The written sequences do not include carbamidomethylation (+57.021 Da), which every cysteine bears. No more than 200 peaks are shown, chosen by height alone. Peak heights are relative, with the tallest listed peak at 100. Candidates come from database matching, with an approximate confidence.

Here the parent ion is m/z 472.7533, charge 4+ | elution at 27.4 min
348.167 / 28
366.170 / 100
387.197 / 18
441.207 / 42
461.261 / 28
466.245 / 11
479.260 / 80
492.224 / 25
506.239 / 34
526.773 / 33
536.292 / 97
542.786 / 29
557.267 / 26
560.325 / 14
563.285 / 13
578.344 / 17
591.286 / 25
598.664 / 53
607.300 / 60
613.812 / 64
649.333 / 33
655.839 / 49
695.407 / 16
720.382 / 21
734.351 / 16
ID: EHVLVPEHQVLTTEEK - fairly confident
Mods: none
Theoretical neutral mass: 1886.9738 Da
Precursor mass error: +5.4 ppm
Share of listed intensity explained: 53%
Cleavages seen: 7 of 15
Annotated peaks: {"348.167": "b3-H2O", "366.170": "b3", "461.261": "b4-H2O", "479.260": "b4", "492.224": "PEHQ internal", "506.239": "y4", "542.786": "y9²⁺", "560.325": "b5-H2O", "591.286": "PEHQV internal", "607.300": "y5", "655.839": "y11²⁺", "720.382": "y6"}

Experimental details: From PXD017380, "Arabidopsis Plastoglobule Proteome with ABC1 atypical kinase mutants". The sample material stems from Arabidopsis thaliana. The sample: strain: Col-0; time: 2.5 weeks growth; medium: soil, 16 hour photoperiod. Protein cleavage by trypsin. Which instrument? Q Exactive.